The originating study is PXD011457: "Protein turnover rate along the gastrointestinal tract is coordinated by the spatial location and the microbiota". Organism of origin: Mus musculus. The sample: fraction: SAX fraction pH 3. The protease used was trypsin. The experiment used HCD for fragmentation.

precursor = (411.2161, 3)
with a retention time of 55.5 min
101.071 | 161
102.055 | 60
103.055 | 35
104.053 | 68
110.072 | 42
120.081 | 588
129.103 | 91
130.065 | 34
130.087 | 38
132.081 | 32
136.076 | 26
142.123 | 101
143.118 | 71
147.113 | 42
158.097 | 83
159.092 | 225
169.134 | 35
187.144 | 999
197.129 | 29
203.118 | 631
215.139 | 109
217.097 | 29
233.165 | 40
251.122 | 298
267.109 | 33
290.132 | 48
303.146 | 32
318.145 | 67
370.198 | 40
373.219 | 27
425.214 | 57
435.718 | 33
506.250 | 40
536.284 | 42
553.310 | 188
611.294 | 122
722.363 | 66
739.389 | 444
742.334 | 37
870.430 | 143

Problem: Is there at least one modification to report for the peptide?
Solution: No, none to report.

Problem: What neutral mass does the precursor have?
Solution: 1230.626 Da, obtained as 3 × (m/z − 1.00728).

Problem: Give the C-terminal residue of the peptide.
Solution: K, that is, lysine.

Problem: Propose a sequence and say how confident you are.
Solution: TIFMWYRSK
Probability: 99%
Not ruled out: none in contention

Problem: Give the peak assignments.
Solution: 104.053 imm(M), 120.081 imm(F), 129.103 y1-H2O, 130.087 y1-NH3, 136.076 imm(Y), 147.113 y1, 159.092 imm(W), 187.144 a2, 197.129 b2-H2O, 215.139 b2, 370.198 y5++, 373.219 y3-NH3, 435.718 y6++, 506.250 int WYR, 536.284 y4-NH3, 553.310 y4, 722.363 y5-NH3, 739.389 y5, 870.430 y6

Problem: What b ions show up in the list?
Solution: b2.

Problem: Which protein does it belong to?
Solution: 4-aminobutyrate aminotransferase, mitochondrial (Abat, P61922), residues 174 to 182.

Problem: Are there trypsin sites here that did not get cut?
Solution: 1 (after R7).